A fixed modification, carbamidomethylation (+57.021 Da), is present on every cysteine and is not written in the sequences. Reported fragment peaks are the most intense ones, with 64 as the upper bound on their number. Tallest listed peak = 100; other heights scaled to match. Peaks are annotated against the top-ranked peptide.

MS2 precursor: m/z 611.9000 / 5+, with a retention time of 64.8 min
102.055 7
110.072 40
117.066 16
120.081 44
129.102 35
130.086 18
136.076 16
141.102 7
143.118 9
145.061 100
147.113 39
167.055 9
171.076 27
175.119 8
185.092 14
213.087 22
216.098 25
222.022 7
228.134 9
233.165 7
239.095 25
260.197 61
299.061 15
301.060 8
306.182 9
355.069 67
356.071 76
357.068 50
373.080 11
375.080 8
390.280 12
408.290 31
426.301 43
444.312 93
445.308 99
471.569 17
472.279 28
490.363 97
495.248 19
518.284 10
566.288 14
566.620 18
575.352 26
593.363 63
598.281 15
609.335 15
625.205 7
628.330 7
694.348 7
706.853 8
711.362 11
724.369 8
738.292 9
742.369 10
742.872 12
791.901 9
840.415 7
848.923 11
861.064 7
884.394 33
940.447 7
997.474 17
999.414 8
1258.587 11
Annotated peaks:
147.113 y1
260.197 y2
472.279 y4
609.335 y5
724.369 y6
884.394 y7
997.474 y8
1258.587 y10
940.447 y16++
145.061 b2
216.098 b3
129.102 y1-H2O
130.086 y1-NH3
117.066 a2
598.281 int PDGTLN
102.055 imm(E)
110.072 imm(H)
120.081 imm(F)
Peptide candidates: {"SGAPDGTLNIIHGQHEAVNFICDHPDIK": "90%"}
Formula: C132H203N39O43S; Theoretical neutral mass: 3054.4618 Da; Source protein: Methylmalonate-semialdehyde/malonate-semialdehyde dehydrogenase [acylating], mitochondrial (ALDH6A1, Q02252); Position in protein: 228-255; Order not shown by the fragments: S1-G2, P4-H12, G13-V18, N19-F20, P25-D26

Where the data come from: Sample organism: Homo sapiens. Fragmented using HCD.